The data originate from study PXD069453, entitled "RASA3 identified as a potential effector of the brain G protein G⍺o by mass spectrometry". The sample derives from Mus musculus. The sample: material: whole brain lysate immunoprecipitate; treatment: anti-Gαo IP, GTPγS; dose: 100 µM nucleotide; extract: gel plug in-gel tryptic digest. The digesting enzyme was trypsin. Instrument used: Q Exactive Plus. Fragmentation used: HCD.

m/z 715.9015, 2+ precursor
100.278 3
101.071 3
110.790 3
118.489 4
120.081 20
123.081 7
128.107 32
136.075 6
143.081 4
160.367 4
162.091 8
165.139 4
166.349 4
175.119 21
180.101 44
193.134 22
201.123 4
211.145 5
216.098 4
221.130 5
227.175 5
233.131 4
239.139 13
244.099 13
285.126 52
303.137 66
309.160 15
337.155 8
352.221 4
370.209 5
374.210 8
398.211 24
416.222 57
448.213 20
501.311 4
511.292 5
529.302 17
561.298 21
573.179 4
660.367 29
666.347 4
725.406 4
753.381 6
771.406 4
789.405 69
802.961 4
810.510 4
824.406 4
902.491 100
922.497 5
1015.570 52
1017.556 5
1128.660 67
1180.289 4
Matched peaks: 128.107: a1 | 175.119: y1 | 201.123: int. IS | 227.175: int. LL | 239.139: b2-CH4SO | 285.126: b2-H2O | 303.137: b2 | 352.221: b3-CH4SO | 374.210: int. M(+15.99)LL | 398.211: b3-H2O | 416.222: b3 | 448.213: y4 | 501.311: a4 | 511.292: b4-H2O | 529.302: b4 | 561.298: y5 | 660.367: y6 | 771.406: y7-H2O | 789.405: y7 | 902.491: y8 | 1015.570: y9 | 1128.660: y10
Candidates:
1) (+42.01)-LM(+15.99)LLLEVISGER (confidence 0.80)
2) something else (confidence 0.20)
Measured neutral mass: 1429.788 Da